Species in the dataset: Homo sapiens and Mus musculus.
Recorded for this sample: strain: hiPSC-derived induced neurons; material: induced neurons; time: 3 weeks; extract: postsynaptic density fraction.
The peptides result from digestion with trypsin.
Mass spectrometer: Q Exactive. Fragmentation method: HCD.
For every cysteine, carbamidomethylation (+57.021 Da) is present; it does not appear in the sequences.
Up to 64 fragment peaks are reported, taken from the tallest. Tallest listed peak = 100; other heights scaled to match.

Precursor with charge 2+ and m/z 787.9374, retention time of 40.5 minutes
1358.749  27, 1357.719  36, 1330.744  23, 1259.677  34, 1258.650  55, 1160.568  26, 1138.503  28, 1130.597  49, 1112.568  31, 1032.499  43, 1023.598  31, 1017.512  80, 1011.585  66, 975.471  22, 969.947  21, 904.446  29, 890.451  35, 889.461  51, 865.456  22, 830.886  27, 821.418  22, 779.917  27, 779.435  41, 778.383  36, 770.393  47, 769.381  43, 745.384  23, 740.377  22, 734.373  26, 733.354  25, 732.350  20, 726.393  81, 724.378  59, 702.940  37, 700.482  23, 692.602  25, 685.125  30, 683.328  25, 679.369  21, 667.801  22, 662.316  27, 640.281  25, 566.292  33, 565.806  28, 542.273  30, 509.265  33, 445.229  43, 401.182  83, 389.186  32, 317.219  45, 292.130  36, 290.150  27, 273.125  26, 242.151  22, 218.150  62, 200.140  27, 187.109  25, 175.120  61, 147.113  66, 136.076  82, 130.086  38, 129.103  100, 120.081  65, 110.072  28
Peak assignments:
- y1 +K, 147.113
- y2 +A, 218.150
- y3 +V, 317.219
- b5, 542.273
- b7 +LA, 726.393
- b8 +Y, 889.461
- b8^2+, 445.229
- b9 +Q, 1017.512
- b9^2+, 509.265
- b10 +L, 1130.597
- b10^2+, 565.806
- b11 +Q, 1258.650
- b12 +V, 1357.719
- b12^2+, 679.369
- y1-H2O, 129.103
- y1-NH3, 130.086
- y2-H2O, 200.140
- b10-H2O, 1112.568
- parent-NH3^2+, 779.435
- immonium Y, 136.076
Leading candidate: RAQADLAYQLQVAK (secure, 99%)
Theoretical neutral mass: 1573.8576 Da; Precursor error: +1.7 ppm; Explained intensity: 41%; Cleavages seen: 8 of 13; Neutral mass: 1573.860 Da